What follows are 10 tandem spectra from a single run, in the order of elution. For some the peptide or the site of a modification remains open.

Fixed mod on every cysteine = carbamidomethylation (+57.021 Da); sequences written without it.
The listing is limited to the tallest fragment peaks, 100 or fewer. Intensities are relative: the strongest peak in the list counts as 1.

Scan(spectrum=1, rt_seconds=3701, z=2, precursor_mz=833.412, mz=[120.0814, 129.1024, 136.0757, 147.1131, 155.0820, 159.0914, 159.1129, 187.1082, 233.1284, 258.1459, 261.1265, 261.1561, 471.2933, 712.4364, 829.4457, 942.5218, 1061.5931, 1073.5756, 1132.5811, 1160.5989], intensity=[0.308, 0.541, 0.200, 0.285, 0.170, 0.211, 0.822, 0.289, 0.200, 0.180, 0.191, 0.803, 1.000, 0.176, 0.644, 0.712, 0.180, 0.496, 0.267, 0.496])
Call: STGPYSMITQQ[Deamidated]PLGGK (tentative, 50%); else STGPYSMITQ[Deamidated]QPLGGK (tentative, 40%)
Same sequence; the site is what is uncertain.
Fragment annotation, assuming the first: y5+ 471.2933, y3+ 261.1561, y9+ 942.5218, y8+ 829.4457, y1-H2O+ 129.1024, y10+ 1073.5756, y11+ 1160.5989, y2-NH3+ 187.1082, y1+ 147.1131, imm. Y 136.0757, int. GP 155.0820

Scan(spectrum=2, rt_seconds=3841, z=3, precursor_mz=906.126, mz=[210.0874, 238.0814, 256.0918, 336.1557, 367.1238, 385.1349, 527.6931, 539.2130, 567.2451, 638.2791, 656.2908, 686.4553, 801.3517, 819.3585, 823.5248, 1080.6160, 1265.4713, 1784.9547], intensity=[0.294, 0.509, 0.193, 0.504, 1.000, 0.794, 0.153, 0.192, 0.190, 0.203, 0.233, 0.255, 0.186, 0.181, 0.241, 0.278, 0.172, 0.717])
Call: N[Ammonia-loss]GTEVTAYIPGEGHNLQEHSLVLVR (tentative, 40%)
Fragment annotation: b4-H2O+ 367.1238, b4+ 385.1349, y16+ 1784.9547, b3-H2O+ 238.0814, int. TAY 336.1557, y9+ 1080.6160, y6+ 686.4553, y7+ 823.5248, b7+ 656.2908, b7-H2O+ 638.2791, b3+ 256.0918, b6-H2O+ 567.2451, b8-H2O+ 801.3517, b8+ 819.3585

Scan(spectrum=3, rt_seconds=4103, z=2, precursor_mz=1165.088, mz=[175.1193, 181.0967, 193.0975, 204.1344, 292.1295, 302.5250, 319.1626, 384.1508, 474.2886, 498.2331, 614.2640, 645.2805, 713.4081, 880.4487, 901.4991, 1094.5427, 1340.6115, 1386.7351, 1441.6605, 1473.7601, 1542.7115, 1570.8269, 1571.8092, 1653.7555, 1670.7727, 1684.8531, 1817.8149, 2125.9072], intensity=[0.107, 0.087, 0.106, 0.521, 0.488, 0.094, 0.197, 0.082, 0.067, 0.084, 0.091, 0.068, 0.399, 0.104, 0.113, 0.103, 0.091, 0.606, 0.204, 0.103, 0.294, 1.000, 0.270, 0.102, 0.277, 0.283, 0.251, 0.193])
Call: SSSPSAQNPSPSSTLSTPAALWR (good, 90%)
Fragment annotation: y15+ 1570.8269, y13+ 1386.7351, y6+ 713.4081, y16+ 1684.8531, y8+ 901.4991, y1+ 175.1193, y14+ 1473.7601, int. PSAQN 498.2331, b7+ 645.2805, y3+ 474.2886

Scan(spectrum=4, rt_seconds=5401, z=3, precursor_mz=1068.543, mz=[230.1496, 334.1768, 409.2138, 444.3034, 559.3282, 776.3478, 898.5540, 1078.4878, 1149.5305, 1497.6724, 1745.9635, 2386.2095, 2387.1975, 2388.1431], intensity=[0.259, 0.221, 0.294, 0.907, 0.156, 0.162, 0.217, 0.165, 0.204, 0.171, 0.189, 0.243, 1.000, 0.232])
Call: LGYPLVVRPSFTMGGLGSGFAYDEEDLRR isolated at M+1 (tentative, 60%)
Fragment annotation: b23+ iso1 2387.1975, y3+ 444.3034, y6++ 409.2138, b23+ 2386.2095, b3+ 334.1768, b8+ 898.5540, y9-NH3+ 1149.5305, b17+ 1745.9635, y13-NH3+ 1497.6724, y8-NH3+ 1078.4878, y4+ 559.3282

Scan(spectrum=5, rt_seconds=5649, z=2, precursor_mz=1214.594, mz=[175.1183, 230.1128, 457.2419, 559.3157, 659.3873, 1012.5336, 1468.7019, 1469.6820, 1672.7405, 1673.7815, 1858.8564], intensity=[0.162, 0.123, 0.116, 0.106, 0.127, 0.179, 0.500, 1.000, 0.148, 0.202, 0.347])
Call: TGAINLGQGFPDEDGPAEVLEAAR isolated at M+1 (fair, 75%); else TGAINLGQ[Deamidated]GFPDEDGPAEVLEAAR (speculative, 15%)
Either deamidation, or the instrument picked a heavier isotope.
Fragment annotation, assuming the first: y14+ 1468.7019, y10+ 1012.5336, y1+ 175.1183, b3+ 230.1128, b5+ 457.2419, y5+ 559.3157

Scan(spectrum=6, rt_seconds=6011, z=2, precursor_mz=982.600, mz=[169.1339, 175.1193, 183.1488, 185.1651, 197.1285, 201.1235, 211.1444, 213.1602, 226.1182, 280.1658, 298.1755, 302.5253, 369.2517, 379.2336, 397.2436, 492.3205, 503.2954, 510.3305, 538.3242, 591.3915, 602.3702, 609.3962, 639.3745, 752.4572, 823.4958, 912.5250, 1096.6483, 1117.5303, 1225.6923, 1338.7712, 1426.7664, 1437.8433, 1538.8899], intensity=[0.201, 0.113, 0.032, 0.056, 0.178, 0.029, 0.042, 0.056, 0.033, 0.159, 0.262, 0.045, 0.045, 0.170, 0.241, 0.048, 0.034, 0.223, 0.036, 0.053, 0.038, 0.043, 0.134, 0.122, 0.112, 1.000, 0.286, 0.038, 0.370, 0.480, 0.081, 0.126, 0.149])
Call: LIPVTVIELAPNVVTQVR isolated at M+3 (firm, 99%)
Fragment annotation: y8+ 912.5250, y12+ 1338.7712, y11+ 1225.6923, y10+ 1096.6483, int. PVT 298.1755, int. PVTV 397.2436, int. PVTVI 510.3305, int. PV-CO 169.1339, int. PV 197.1285, int. PVT-H2O 280.1658, y14+ 1538.8899, int. PVTVIE 639.3745, y13+ 1437.8433, y1+ 175.1193, int. VI-CO 185.1651, int. VI 213.1602, int. IP 211.1444, y4+ 503.2954, int. IP-CO 183.1488, int. VT 201.1235

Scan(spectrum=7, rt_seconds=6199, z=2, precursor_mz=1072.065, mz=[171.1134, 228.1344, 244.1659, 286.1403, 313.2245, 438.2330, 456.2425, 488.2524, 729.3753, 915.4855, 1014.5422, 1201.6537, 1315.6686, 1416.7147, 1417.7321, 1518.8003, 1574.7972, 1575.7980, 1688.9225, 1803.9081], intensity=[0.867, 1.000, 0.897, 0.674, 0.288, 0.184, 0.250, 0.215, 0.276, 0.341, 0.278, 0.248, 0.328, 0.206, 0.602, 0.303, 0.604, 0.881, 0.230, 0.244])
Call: AVGIDLGTTN[Deamidated]SVVSVLEGGEPK (good, 85%)
Fragment annotation: b3+ 228.1344, y2+ 244.1659, y16+ iso1 1575.7980, b2+ 171.1134, int. GID 286.1403, y16+ 1574.7972, y9+ 915.4855, b14+ 1315.6686, y10+ 1014.5422, y7+ 729.3753, b5+ 456.2425, y14+ 1416.7147, b5-H2O+ 438.2330

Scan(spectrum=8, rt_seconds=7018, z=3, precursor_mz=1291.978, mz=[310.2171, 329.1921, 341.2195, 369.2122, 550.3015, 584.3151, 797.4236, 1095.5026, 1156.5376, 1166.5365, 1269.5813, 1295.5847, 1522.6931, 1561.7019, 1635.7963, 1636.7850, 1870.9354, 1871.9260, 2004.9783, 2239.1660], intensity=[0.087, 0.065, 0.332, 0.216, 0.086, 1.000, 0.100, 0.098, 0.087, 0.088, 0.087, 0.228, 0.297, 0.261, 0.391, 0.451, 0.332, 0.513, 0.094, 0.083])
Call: HLEGISDDDIAELNIPTGIPLVYELDEN[Deamidated]NVPTGPGR (fair, 75%); else HLEGISDDDIAELNIPTGIPLVYELDENN[Deamidated]VPTGPGR (speculative, 10%)
Same sequence; the site is what is uncertain.
Fragment annotation, assuming the first: y6+ 584.3151, y17+ iso1 1871.9260, b30-H2O++ 1636.7850, b15+ 1635.7963, int. LNI 341.2195, y17+ 1870.9354, b14+ 1522.6931, y14+ 1561.7019, b12+ 1295.5847, int. IPTG 369.2122, y8+ 797.4236, b10+ 1095.5026, b11+ 1166.5365, y11+ 1156.5376, int. PLV 310.2171, b5+ 550.3015, y21+ 2239.1660, y3+ 329.1921

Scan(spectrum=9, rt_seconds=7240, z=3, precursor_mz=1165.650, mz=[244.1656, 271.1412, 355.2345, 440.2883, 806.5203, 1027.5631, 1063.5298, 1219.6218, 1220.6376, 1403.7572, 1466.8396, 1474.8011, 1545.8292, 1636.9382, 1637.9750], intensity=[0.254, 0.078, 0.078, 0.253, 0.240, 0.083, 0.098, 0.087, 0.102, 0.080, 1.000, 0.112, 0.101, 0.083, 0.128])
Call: GVVAASAGNHAQGVALAAQALGIPATIFMPLGVPVPK isolated at M+1 (good, 85%); else GVVAASAGNHAQGVALAAQ[Deamidated]ALGIPATIFMPLGVPVPK (speculative, 5%)
Either deamidation, or the instrument picked a heavier isotope.
Fragment annotation, assuming the first: y14+ 1466.8396, y2+ 244.1656, y4+ 440.2883, y8+ 806.5203, b17+ 1474.8011, b18+ 1545.8292, b12+ 1063.5298, b14+ 1219.6218, y16+ 1636.9382, b16+ 1403.7572, y7++ 355.2345, int. AAQ 271.1412

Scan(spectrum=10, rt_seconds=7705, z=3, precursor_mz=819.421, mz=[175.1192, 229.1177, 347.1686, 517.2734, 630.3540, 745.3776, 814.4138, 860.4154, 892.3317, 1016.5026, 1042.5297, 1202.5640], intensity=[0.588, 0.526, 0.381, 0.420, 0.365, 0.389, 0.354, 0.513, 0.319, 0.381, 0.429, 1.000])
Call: PVGFDGAGIVEVLGEGVDDLAVGDR (good, 90%)
Fragment annotation: y12+ 1202.5640, y1+ 175.1192, int. VE 229.1177, y8+ 860.4154, b11+ 1042.5297, y5+ 517.2734, y7+ 745.3776, y3+ 347.1686, y10+ 1016.5026, y6+ 630.3540, b9+ 814.4138

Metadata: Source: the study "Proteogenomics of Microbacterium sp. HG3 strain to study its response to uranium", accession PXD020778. Organism of origin: Microbacterium sp. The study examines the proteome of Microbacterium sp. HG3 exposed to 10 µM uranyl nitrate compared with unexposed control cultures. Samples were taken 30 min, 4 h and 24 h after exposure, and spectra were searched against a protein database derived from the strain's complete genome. Sample conditions: strain: HG3. The peptides come from proteins digested with trypsin. Run on Q Exactive HF.